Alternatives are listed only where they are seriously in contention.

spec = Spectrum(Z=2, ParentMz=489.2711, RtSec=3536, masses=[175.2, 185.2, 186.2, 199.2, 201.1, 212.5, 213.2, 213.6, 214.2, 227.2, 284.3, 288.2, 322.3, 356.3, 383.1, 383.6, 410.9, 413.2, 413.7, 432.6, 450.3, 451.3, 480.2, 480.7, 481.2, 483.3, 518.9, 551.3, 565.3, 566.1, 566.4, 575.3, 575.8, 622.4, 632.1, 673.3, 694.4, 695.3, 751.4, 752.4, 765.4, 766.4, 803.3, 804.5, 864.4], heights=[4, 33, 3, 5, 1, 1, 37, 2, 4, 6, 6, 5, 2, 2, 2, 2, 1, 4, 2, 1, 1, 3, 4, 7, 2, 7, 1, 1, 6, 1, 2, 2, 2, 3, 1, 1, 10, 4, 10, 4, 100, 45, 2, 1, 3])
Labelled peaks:
175.2 → y1 +R
288.2 → y2 +L
451.3 → y3 +Y
565.3 → y4 +N
694.4 → y5 +E
765.4 → y6 +A
383.1 → y6++
864.4 → y7 +V
213.2 → b2 +LV
284.3 → b3 +A
413.2 → b4 +E
803.3 → b7 +NYL
185.2 → a2
695.3 → y5 iso1
766.4 → y6 iso1
Top hit: LVAENYLR (almost certain, 99%)
PTMs: none
Chemical formula: C44H72N12O13
Monoisotopic mass: 976.5342 Da
Share of listed intensity explained: 76%
Observed mass: 976.528 Da

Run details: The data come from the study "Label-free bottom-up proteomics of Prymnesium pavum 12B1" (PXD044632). Sample origin: Prymnesium parvum. Recorded for this sample: strain: 12B1; material: lyophilized cell pellet; extract: tryptic peptides (urea/SDS lysate). Protease used: trypsin. The instrument was Orbitrap Fusion, and the fragmentation method was CID. MS2 resolution: low (0.5 m/z tolerance).